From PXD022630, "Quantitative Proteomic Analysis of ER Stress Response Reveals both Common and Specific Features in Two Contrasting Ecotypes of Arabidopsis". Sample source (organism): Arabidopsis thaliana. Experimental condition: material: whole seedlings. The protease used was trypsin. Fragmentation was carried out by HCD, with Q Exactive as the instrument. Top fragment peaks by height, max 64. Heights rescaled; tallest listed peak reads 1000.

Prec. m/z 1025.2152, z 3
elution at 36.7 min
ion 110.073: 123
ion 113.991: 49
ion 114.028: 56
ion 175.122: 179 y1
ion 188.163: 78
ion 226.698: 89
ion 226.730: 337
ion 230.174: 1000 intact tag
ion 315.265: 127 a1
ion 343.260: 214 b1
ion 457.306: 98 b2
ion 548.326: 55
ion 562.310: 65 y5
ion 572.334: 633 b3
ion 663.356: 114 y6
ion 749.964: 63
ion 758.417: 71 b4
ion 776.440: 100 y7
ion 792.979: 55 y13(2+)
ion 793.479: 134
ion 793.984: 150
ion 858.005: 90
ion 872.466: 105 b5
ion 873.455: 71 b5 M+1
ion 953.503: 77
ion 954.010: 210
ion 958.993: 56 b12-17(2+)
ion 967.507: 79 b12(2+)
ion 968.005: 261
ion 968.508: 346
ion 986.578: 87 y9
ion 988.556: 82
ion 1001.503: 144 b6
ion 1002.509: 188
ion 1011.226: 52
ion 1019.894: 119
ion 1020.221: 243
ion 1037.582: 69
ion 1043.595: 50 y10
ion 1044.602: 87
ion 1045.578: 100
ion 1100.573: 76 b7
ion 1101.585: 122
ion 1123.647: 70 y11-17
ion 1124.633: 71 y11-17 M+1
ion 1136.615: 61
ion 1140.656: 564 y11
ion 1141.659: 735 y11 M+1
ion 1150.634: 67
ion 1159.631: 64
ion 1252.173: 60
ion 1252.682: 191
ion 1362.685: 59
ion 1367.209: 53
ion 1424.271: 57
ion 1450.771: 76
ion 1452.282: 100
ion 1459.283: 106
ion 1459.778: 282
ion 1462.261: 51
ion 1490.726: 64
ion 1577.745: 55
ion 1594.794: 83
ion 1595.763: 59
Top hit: (tmt)-LNDWNEVMEESK(tmt)PGPLLTTQSAR [almost certain, 99%]
Molecular formula: C128[13C]8H219N33[15N]2O43S | Intensity explained: 51% | Cleavages seen: 15 of 22 | Neutral mass: 3072.624 Da